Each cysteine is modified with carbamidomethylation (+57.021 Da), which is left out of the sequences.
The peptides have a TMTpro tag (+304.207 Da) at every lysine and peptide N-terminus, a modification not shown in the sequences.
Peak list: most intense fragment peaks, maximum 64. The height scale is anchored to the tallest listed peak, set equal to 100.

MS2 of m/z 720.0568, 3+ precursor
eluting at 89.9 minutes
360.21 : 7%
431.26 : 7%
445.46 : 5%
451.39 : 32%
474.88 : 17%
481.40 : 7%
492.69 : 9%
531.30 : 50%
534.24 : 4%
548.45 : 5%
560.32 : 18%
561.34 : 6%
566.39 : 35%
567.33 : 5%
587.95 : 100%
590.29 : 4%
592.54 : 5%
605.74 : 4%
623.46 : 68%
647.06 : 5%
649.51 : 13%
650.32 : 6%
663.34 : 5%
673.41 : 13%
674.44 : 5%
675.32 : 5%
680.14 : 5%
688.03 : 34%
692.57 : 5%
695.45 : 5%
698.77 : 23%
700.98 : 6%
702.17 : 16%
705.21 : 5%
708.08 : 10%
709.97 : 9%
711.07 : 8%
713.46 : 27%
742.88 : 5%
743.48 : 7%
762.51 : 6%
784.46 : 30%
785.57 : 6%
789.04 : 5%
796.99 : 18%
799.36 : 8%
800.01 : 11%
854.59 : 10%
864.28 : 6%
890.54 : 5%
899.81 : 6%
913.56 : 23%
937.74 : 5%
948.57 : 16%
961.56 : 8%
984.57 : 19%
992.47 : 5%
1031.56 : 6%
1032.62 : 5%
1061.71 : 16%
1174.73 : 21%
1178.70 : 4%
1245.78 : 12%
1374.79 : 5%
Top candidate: DTQIGELIAEAM(ox)DK
Chance of being right: 99%
Mods: oxidation on M12
Calculated mass: 2157.1484 Da
Share of listed intensity explained: 70%
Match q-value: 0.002
Taxon: Streptomyces venezuelae
Observed mass: 2157.149 Da
Ions assigned: 451.39 = y1 | 474.88 = b6^2+ | 531.30 = b7^2+ | 548.45 = y2-H2O | 566.39 = y2 | 567.33 = y2 iso1 | 587.95 = b8^2+ | 623.46 = b9^2+ | 649.51 = b3 | 650.32 = b3 iso1 | 688.03 = b10^2+ | 695.45 = y3-H2O | 698.77 = y10^2+ | 713.46 = y3 | 762.51 = b4 | 784.46 = y4 | 785.57 = y4 iso1 | 796.99 = b12^2+ | 854.59 = b13^2+ | 913.56 = y5 | 948.57 = b6 | 984.57 = y6 | 1061.71 = b7 | 1174.73 = b8 | 1245.78 = b9 | 1374.79 = b10

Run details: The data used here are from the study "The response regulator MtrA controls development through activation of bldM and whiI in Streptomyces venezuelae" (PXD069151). Sample source (organism): Streptomyces venezuelae. Proteins were digested with trypsin. Measured on Orbitrap Eclipse (CID). MS2 resolution: low (0.5 m/z tolerance).